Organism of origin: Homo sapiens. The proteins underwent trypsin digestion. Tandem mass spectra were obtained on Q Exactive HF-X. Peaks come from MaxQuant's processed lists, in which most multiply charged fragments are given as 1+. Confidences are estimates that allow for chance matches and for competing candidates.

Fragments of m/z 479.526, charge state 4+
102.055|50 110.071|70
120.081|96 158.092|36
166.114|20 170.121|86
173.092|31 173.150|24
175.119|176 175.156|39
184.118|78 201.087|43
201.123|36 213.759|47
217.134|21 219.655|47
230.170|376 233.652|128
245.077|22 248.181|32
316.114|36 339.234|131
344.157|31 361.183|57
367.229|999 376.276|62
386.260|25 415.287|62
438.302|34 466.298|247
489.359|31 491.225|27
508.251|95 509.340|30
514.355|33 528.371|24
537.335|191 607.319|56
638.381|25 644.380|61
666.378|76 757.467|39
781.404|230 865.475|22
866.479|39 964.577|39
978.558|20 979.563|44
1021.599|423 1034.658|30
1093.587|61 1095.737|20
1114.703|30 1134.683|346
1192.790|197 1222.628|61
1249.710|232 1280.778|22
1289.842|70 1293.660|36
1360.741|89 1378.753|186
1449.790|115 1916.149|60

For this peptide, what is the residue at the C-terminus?
Arginine (R)

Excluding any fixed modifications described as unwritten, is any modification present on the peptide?
Yes, the peptide has a TMT 6/10/11-plex tag on the N-terminus and a TMT 6/10/11-plex tag on K8.

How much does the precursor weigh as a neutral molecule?
Multiplying (m/z − 1.00728) by 4 gives a neutral mass of 1914.075 Da.

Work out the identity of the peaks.
y1 +R 175.12
y3 +GE 361.18
y4 +F 508.25
y5 +V 607.32
y6 +K(+229.16) 964.58
y7 +G 1021.60
y8 +L 1134.68
y9 +D 1249.71
y10 +E 1378.75
y11 +A 1449.79
b1 +(+229.16)-H 367.23
b1++ 184.12
b2 +V 466.30
b2++ 233.65
b3 +A 537.34
b4 +E 666.38
b5 +D 781.40
y1-NH3 158.09
y3-NH3 344.16
y4-NH3 491.23
y10-H2O 1360.74
a1 339.23
a2 438.30
a3 509.34
a4 638.38
internal-AE-CO 173.09
internal-AE 201.09
internal-ED 245.08
internal-AED 316.11
internal-GK(+229.16) 415.29
internal-GK(+229.16)V 514.36
internal-LGK(+229.16) 528.37
immonium E 102.06
immonium H 110.07
immonium F 120.08
tag ion 230.17

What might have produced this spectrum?
(+229.16)-HVAEDLGK(+229.16)VFGER
Reliability: 0.99